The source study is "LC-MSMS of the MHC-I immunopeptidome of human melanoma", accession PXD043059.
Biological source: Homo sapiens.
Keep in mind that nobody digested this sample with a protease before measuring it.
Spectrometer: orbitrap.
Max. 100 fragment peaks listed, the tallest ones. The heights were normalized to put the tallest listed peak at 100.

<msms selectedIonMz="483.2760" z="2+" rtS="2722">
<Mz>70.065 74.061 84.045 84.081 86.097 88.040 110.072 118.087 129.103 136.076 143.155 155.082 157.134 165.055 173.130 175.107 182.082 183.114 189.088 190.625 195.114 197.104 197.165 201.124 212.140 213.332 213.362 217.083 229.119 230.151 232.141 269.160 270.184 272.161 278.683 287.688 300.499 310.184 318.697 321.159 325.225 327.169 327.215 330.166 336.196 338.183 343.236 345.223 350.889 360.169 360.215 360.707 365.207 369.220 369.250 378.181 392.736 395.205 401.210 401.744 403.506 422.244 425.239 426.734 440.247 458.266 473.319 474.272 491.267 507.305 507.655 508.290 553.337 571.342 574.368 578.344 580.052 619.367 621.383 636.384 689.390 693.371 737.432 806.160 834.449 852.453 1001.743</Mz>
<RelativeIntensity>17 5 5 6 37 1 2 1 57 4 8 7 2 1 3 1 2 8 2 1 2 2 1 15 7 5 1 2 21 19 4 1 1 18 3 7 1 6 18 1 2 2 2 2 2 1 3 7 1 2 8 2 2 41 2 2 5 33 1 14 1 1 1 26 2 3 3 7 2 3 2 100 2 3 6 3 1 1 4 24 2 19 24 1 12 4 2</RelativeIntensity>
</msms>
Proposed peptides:
* LDTKIGRY - 0.99
Modifications: none | Bonds covered: 7 of 7 | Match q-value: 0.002 | Source protein: SWI/SNF-related matrix-associated actin-dependent regulator of chromatin subfamily A member 5 (SMARCA5, O60264) | Position in protein: 921-928 | Species: Homo sapiens | Observed mass: 964.537 Da
Marked peaks: 508.290: y4, 369.220: y6(2+), 86.097: immonium L/I, 395.205: y3, 426.734: y7(2+), 636.384: y5, 737.432: y6, 229.119: b2, 230.151: internal-TK, 318.697: y5(2+), 201.124: a2, 834.449: y7-H2O, 360.215: y6-H2O(2+), 212.140: internal-TK-H2O, 474.272: p-H2O(2+), 310.184: y5-NH3(2+), 84.081: immonium K-NH3, 392.736: b7(2+), 74.061: immonium T, 136.076: immonium Y, 852.453: y7, 343.236: internal-TKI, 458.266: b4, 571.342: b5, 217.083: internal-DT, 189.088: internal-DT-CO, 440.247: b4-H2O, 378.181: y3-NH3, 325.225: internal-TKI-H2O, 327.215: internal-IGR, 330.166: b3, 360.707: y6-NH3(2+), 491.267: y4-NH3, 553.337: b5-H2O, 182.082: y1, 338.183: y2, 88.040: immonium D, 321.159: y2-NH3